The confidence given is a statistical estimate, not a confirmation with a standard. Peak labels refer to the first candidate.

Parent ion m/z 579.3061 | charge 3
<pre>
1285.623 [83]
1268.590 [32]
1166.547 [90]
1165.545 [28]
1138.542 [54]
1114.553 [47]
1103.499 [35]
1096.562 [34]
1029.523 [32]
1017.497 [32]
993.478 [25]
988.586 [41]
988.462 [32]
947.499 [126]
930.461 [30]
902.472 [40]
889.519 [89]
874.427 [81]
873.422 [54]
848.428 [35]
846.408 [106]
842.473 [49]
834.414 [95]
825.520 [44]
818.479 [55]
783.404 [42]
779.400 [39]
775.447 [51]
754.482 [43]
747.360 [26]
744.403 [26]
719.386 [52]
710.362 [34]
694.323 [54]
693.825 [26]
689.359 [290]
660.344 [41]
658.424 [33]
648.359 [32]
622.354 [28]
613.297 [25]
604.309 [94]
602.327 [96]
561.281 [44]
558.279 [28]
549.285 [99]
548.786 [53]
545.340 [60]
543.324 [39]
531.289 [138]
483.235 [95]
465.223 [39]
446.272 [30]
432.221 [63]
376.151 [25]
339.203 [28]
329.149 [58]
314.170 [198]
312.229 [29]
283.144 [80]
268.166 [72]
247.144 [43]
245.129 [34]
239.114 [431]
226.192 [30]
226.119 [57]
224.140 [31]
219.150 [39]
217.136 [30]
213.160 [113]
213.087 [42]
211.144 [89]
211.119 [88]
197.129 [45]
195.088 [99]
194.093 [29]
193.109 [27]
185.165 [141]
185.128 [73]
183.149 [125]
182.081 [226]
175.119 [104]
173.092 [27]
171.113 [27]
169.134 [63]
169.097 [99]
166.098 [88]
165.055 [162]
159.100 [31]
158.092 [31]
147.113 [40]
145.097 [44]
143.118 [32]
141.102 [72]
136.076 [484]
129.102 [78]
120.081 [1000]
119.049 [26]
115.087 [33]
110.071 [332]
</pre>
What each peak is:
y(1) +R: 175.119
y(3) +QE: 432.221
y(4) +V: 531.289
y(5) +A: 602.327
y(6) +S: 689.359
y(9) +GGV: 902.472
y(10) +D: 1017.497
y(11) +P: 1114.553
b(2) +IV: 213.160
b(3) +V: 312.229
b(5) +FY: 622.354
y(1)-NH3: 158.092
a(2): 185.165
int YPD: 376.151
F immonium: 120.081
Y immonium: 136.076
Leading candidate: IVVFYPDGGVSAVQER
How sure: 0.99
Modified residues: none | Matched intensity: 33% | Backbone bonds with an ion: 10 of 15 | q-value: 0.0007 | From protein: Threonine synthase (GQ588_06535, A0A857DGA2) | Residues: 157-172 | Protein's organism: Dehalobacter restrictus | Neutral mass: 1734.896 Da

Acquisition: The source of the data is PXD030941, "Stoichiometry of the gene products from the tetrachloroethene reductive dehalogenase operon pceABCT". Biological source: Dehalobacter restrictus. The peptides come from proteins digested with trypsin. The mass spectrometer used was Orbitrap Exploris 480, with HCD as the fragmentation method.